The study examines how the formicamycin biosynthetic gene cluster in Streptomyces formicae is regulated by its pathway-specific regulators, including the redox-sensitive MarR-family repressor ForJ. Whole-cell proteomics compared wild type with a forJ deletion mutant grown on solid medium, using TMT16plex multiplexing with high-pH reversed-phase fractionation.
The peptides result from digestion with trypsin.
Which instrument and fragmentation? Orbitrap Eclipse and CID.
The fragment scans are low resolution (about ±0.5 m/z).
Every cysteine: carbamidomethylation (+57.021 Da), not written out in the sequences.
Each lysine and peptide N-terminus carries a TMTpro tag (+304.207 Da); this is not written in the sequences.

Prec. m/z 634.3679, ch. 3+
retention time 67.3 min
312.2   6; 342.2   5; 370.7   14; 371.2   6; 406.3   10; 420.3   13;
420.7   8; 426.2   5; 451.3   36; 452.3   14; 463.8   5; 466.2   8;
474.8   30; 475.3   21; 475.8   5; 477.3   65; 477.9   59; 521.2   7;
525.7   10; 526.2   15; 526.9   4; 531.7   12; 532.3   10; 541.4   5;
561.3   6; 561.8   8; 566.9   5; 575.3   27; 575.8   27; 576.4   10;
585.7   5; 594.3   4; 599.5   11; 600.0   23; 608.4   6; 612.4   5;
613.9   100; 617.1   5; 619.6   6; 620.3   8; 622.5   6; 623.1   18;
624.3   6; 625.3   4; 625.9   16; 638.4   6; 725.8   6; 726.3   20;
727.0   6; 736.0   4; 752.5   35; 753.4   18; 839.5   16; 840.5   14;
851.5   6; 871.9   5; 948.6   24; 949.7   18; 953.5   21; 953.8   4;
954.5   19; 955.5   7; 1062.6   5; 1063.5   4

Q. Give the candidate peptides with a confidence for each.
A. VHAAGVNPVDWK
Conf.: 99%

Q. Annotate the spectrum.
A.
- y1, 451.3
- y3, 752.5
- y4, 851.5
- y5, 948.6
- y5^2+, 474.8
- y6, 1062.6
- y6^2+, 531.7
- b2, 541.4
- b3, 612.4
- b4^2+, 342.2
- b5^2+, 370.7
- b6, 839.5
- b6^2+, 420.3
- b7, 953.5
- b7^2+, 477.3
- b8^2+, 526.2
- b9^2+, 575.8
- b11^2+, 726.3
- y2-17, 620.3
- b3-18, 594.3
- y1 isotope, 452.3
- y3 isotope, 753.4
- y5 isotope, 949.7
- y6 isotope, 1063.5

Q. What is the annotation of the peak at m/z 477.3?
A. The peak at m/z 477.3 is b7^2+: the first 7 residues (VHAAGVN), charge 2+.

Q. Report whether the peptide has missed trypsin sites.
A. No.